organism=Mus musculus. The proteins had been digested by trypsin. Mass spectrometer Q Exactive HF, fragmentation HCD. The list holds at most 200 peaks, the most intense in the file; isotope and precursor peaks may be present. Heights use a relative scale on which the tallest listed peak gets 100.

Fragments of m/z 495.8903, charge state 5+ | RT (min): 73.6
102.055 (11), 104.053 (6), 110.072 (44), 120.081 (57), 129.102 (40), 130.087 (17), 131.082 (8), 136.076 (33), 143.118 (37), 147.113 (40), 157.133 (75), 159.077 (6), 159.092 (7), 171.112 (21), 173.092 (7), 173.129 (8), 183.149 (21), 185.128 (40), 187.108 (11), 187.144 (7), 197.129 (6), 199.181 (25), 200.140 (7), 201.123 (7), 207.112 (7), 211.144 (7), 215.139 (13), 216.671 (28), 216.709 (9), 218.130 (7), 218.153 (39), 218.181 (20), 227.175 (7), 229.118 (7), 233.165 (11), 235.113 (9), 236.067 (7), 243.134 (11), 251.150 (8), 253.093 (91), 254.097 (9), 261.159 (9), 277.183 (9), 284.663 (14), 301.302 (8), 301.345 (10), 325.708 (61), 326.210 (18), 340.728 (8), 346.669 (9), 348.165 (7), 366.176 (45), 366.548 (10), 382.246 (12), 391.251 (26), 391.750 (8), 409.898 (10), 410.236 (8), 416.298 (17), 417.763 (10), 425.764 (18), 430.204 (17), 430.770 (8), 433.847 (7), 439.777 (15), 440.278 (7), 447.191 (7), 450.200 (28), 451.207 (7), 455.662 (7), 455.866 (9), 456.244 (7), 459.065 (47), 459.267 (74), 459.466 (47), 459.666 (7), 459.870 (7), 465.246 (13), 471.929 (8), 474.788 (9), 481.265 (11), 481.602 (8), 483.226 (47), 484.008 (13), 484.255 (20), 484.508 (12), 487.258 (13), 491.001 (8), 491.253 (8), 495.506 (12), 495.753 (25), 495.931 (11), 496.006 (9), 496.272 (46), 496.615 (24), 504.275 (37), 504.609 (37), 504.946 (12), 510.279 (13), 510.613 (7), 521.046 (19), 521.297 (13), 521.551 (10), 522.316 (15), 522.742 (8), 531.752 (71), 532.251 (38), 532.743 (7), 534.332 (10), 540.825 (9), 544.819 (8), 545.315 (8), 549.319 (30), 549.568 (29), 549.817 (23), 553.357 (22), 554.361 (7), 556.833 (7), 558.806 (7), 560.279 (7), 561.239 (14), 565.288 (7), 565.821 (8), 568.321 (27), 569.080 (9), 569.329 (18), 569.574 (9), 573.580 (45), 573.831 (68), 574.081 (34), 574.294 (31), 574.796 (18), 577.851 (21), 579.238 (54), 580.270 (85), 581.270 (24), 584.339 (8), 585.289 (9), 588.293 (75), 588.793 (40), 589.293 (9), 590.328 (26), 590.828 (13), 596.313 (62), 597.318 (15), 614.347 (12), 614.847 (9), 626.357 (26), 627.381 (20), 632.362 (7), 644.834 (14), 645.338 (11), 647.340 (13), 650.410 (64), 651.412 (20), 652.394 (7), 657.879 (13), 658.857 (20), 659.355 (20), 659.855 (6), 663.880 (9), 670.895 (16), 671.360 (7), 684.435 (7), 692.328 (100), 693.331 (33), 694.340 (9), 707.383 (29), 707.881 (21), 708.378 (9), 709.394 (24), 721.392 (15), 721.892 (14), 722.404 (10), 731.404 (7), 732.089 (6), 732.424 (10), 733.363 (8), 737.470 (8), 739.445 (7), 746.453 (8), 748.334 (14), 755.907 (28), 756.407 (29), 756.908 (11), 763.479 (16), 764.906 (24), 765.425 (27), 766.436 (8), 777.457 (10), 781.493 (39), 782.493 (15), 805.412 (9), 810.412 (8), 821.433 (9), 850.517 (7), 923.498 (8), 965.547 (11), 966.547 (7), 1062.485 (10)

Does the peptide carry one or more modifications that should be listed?
No modification to report.

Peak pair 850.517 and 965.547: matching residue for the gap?
The gap comes to 115.030. The residue that fits is aspartate (D), residue mass 115.027.

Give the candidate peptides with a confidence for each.
1. LAPLTRVLTPPHDVDSLPHLRK [99%]

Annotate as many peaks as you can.
Imm-H = 110.07, y1-18 = 129.10, y1-17 = 130.09, y1 = 147.11, a2 = 157.13, b2 = 185.13, y3-17(2+) = 200.14, y4(2+) = 277.18, y5(2+) = 325.71, y5(2+) 13C = 326.21, y6(2+) = 382.25, y3 = 416.30, y7(2+) = 425.76, y20(5+) = 459.07, y20(5+) 13C = 459.27, y20(5+) 13C2 = 459.47, y20(5+) 13C3 = 459.67, y12(3+) = 471.93, y13(3+) = 504.28, y13(3+) 13C = 504.61, y13(3+) 13C2 = 504.95, y4 = 553.36, y4 13C = 554.36, y10(2+) = 590.33, y10(2+) 13C = 590.83, y5 = 650.41, y5 13C = 651.41, y11(2+) = 658.86, y11(2+) 13C = 659.36, y11(2+) 13C2 = 659.86, y12(2+) = 707.38, y12(2+) 13C = 707.88, y12(2+) 13C2 = 708.38, y19(3+) = 732.09, y19(3+) 13C = 732.42, y13(2+) = 755.91, y13(2+) 13C = 756.41, y13(2+) 13C2 = 756.91, y7 = 850.52, y8 = 965.55, y8 13C = 966.55
Apparently also in the isolation window: DHIVDPRDNILIECEAK (4+, m/z 495.75): b2 = 253.09, b3 = 366.18, y4 = 450.20, b4 = 465.25, b5 = 580.27, y6 = 692.33, y7 = 805.41